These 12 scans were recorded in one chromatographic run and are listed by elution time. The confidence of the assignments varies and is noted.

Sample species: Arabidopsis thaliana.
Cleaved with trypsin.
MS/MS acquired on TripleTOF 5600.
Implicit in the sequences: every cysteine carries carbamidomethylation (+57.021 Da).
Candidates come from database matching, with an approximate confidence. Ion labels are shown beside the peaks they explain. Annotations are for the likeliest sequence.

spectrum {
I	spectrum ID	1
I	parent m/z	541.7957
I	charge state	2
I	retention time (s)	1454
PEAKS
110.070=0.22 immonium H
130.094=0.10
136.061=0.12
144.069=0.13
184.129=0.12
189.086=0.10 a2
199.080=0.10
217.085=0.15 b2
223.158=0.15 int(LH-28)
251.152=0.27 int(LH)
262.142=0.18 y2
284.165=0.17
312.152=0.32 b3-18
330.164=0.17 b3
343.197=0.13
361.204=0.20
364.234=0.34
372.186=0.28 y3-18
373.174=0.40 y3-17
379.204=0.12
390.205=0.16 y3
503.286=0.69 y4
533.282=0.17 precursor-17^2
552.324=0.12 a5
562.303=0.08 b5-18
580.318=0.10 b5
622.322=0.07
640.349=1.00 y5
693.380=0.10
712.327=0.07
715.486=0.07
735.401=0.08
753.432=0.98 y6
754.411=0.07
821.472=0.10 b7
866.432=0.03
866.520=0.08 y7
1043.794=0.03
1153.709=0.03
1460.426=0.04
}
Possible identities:
* DTILHIQDK (prob. 0.99)
Residues whose order the peaks leave open: D1-T2, D8-K9

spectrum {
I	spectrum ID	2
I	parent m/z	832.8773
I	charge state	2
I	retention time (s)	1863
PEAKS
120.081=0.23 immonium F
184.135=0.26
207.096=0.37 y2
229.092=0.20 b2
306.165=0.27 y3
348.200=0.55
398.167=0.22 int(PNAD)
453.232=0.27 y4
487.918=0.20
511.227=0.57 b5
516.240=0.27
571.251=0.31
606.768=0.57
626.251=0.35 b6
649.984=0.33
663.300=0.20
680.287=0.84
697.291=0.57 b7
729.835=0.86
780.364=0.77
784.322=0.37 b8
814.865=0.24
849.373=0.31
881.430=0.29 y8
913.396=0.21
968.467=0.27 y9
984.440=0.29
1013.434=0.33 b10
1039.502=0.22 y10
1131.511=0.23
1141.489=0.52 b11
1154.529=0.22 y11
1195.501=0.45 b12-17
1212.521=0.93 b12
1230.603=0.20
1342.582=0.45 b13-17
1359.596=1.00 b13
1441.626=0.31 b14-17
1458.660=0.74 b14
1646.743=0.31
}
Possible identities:
* NNPNADASTQQAFVTS (prob. 0.99)
Residues whose order the peaks leave open: P3-A5, T9-Q10, T15-S16

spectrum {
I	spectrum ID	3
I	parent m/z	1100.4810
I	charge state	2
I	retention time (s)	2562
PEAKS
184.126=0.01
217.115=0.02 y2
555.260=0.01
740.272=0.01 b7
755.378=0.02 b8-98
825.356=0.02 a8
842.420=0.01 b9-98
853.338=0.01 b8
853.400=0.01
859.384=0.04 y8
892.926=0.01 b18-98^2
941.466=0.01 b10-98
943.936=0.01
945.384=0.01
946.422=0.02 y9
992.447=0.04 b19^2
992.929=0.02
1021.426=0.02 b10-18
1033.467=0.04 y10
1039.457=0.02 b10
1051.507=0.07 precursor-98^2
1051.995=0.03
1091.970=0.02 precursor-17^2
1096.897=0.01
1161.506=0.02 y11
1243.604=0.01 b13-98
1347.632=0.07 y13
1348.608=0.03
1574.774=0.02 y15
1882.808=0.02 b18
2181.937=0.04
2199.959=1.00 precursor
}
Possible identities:
* TVGS[Phospho]SNNISVQSSPSHGYTPT (prob. 0.35)
* TVGSS[Phospho]NNISVQSSPSHGYTPT (prob. 0.35)
* T[Phospho]VGSSNNISVQSSPSHGYTPT (prob. 0.20)

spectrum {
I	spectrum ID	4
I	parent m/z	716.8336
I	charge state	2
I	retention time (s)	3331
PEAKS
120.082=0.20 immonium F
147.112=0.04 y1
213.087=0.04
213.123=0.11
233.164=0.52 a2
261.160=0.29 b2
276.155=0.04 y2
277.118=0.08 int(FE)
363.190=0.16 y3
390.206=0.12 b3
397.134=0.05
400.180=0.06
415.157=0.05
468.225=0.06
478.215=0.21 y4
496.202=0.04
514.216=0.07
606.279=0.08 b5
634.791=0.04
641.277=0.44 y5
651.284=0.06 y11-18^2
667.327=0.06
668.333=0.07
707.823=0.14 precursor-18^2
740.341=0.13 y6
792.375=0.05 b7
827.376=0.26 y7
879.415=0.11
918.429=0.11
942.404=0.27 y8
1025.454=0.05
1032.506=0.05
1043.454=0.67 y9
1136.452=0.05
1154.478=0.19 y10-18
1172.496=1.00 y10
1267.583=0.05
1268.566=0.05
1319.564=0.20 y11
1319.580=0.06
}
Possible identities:
* LFETDSVYDSEK (prob. 0.90)
Residues whose order the peaks leave open: none

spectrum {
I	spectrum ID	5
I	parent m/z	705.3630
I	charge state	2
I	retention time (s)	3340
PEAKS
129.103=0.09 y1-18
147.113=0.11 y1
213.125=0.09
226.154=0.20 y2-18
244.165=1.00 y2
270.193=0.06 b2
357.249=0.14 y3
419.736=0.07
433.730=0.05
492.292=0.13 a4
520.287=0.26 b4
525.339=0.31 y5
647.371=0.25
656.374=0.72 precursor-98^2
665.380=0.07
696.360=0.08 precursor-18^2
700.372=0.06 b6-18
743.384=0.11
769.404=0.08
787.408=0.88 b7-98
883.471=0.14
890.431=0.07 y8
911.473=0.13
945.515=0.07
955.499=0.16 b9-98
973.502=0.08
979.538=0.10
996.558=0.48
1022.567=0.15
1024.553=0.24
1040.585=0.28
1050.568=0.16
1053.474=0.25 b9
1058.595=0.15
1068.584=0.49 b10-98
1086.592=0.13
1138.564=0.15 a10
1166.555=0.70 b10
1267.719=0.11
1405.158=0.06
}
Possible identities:
* RLSYPTS[Phospho]PALPK (prob. 0.90)
* RLSYPT[Phospho]SPALPK (prob. 0.10)
Residues whose order the peaks leave open: R1-L2, S3-Y4, P5-S7, P8-A9

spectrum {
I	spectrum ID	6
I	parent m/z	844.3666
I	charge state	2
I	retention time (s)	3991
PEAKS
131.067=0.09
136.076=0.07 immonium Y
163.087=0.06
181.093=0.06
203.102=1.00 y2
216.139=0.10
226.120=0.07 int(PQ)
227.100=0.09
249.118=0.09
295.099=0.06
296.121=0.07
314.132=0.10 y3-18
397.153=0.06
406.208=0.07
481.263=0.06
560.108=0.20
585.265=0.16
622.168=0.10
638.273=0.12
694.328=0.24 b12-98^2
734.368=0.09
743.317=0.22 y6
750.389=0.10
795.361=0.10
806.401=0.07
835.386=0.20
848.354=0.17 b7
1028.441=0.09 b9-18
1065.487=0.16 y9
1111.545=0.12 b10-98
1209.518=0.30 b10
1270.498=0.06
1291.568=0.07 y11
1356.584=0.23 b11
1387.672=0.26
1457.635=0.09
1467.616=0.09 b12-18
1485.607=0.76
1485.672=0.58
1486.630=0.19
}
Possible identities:
* SKT[Phospho]PEPQPTYFEPS (prob. 0.60)
* S[Phospho]KTPEPQPTYFEPS (prob. 0.35)

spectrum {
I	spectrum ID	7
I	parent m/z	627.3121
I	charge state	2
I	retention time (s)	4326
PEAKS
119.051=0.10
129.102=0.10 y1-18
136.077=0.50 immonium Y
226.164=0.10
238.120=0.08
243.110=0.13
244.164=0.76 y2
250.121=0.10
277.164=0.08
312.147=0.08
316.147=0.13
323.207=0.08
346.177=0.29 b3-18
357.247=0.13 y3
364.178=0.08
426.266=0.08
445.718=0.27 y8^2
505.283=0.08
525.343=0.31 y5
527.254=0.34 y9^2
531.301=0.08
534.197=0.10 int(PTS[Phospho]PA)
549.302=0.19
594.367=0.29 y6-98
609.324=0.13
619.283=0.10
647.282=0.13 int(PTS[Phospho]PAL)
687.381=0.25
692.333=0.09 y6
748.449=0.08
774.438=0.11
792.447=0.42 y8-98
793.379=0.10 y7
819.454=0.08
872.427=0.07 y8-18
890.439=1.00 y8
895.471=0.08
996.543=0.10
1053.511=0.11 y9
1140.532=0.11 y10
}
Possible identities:
* LSYPTS[Phospho]PALPK (prob. 0.99)
Residues whose order the peaks leave open: P7-A8, P10-K11

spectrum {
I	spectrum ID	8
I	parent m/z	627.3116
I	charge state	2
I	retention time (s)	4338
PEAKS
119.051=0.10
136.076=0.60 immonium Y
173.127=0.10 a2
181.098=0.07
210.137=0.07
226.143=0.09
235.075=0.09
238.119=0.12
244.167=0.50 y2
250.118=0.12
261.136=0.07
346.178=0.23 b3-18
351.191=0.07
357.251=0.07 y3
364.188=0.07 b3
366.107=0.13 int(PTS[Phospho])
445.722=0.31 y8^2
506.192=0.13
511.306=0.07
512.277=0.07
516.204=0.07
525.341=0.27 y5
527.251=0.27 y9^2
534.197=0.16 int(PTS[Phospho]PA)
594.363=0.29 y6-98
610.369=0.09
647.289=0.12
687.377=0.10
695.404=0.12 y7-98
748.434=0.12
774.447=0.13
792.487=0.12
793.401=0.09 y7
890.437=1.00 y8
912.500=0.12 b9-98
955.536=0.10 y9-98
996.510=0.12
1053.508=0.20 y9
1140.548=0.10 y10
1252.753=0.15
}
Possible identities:
* LSYPTS[Phospho]PALPK (prob. 0.98)
Residues whose order the peaks leave open: T5-S6, P7-A8, P10-K11

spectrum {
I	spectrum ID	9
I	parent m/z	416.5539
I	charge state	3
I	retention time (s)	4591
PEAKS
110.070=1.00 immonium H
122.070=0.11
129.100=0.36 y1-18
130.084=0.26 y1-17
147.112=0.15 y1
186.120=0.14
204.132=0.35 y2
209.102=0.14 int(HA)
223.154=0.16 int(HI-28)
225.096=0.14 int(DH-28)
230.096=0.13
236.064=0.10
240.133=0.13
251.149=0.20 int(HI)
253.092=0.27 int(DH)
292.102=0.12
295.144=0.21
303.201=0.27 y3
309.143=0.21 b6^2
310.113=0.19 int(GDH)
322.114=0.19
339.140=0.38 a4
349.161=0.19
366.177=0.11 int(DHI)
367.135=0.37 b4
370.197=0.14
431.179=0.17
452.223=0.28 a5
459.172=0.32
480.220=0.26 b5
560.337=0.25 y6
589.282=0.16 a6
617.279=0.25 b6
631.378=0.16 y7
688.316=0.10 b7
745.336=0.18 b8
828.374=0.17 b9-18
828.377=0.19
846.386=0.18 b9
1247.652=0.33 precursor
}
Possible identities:
* GGDHIHAGTVVGK (prob. 0.99)
Residues whose order the peaks leave open: G1-H4

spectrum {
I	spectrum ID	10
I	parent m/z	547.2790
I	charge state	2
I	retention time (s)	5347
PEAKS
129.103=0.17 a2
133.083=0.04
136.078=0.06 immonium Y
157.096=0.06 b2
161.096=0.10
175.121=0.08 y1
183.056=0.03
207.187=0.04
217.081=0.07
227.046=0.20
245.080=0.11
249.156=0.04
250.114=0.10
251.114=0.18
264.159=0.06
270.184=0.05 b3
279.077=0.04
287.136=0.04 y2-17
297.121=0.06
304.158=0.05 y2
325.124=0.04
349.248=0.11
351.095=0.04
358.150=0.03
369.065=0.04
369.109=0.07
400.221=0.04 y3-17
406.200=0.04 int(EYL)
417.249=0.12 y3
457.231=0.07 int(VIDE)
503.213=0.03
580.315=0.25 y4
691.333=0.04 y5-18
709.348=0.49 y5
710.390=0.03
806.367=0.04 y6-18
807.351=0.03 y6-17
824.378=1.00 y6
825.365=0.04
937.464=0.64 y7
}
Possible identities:
* GVIDEYLER (prob. 0.99)
Residues whose order the peaks leave open: G1-V2

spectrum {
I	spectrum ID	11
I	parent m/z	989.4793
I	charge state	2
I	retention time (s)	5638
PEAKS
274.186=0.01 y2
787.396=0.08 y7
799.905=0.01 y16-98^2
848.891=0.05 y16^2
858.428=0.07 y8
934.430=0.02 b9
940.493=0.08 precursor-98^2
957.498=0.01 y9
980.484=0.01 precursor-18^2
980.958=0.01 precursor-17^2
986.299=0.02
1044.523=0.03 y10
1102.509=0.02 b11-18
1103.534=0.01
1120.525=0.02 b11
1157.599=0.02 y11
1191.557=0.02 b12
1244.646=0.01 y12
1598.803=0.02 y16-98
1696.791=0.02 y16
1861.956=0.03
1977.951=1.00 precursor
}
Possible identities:
* PLAPS[Phospho]TSSLSVAPAESEVR (prob. 0.40)
* PLAPSTS[Phospho]SLSVAPAESEVR (prob. 0.30)
* PLAPST[Phospho]SSLSVAPAESEVR (prob. 0.15)

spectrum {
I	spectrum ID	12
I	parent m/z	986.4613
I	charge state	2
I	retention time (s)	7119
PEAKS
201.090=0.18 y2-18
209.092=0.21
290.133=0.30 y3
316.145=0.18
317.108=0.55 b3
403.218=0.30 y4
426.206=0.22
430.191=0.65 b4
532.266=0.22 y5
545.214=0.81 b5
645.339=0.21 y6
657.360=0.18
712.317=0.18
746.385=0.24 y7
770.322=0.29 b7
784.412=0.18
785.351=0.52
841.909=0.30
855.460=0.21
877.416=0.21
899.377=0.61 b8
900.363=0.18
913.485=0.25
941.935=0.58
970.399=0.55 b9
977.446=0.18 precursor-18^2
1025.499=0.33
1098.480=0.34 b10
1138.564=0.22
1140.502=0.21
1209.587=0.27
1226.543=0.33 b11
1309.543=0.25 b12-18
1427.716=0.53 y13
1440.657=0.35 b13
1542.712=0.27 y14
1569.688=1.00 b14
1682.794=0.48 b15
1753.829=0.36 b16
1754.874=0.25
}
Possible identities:
* NSDIDPQEAQQTLEIAEA (prob. 0.99)
Residues whose order the peaks leave open: N1-D3, P6-Q7, E17-A18